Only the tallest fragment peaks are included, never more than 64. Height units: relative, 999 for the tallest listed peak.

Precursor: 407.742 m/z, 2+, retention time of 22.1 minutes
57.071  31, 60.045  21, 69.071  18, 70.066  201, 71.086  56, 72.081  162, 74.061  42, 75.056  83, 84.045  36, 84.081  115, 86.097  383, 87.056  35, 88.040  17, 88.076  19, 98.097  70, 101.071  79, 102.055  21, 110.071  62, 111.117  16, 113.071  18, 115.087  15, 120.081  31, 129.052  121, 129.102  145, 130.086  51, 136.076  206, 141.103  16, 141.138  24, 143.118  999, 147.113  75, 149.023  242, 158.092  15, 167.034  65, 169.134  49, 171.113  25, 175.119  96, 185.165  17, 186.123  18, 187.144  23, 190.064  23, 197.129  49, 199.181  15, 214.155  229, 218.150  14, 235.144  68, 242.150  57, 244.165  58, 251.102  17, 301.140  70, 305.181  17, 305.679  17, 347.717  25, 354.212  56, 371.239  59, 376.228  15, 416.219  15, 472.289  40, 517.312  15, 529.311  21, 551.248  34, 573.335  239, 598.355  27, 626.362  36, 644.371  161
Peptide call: [+57.0215]-LATTPVR - 0.65; or [+57.0215]-IATTPVR - 0.25
Leucine and isoleucine cannot be told apart here.
Neutral mass: 813.469 Da
Explained peaks (top candidate):
* 175.119 = y1
* 371.239 = y3
* 472.289 = y4
* 573.335 = y5
* 644.371 = y6
* 171.113 = b1
* 242.150 = b2
* 158.092 = y1-NH3
* 354.212 = y3-NH3
* 626.362 = y6-H2O
* 143.118 = a1
* 214.155 = a2
* 169.134 = int PV-CO
* 197.129 = int PV
* 70.066 = Imm-P
* 72.081 = Imm-V
* 74.061 = Imm-T
* 86.097 = Imm-L/I

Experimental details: Sample conditions: material: liver. Digestion was done with trypsin. MS2 fragmentation method: HCD.